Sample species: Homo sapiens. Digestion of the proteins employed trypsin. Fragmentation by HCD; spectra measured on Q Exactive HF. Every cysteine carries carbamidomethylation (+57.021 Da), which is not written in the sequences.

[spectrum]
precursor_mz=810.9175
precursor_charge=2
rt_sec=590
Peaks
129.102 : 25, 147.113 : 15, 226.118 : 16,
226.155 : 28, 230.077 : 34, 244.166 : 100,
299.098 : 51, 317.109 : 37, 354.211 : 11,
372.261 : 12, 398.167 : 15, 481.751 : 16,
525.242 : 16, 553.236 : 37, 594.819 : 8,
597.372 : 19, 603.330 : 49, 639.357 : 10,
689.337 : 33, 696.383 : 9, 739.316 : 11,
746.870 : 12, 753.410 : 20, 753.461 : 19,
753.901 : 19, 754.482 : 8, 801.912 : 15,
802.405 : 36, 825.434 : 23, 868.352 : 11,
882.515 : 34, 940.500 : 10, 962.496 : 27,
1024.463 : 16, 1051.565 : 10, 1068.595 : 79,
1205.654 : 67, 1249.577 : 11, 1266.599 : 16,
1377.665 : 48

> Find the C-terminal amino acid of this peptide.
Residue: lysine (K).

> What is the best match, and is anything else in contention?
DNSVHWERPQKPK (99%)

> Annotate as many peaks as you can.
147.11 = y1, 244.17 = y2, 372.26 = y3, 597.37 = y5, 882.52 = y7, 1068.60 = y8, 1205.65 = y9, 603.33 = y9++, 696.38 = y11++, 753.41 = y12++, 230.08 = b2, 317.11 = b3, 553.24 = b5, 739.32 = b6, 868.35 = b7, 1024.46 = b8, 1249.58 = b10, 1377.67 = b11, 689.34 = b11++, 129.10 = y1-H2O, 226.16 = y2-H2O, 1051.57 = y8-NH3, 594.82 = y9-NH3++, 299.10 = b3-H2O, 398.17 = b4-H2O, 525.24 = a5, 801.91 = p-H2O++, 802.41 = p-NH3++, 226.12 = internal PQ, 354.21 = internal PQK

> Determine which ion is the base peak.
m/z 244.166 is due to y2, that is, the last 2 residues (PK), charge 1+.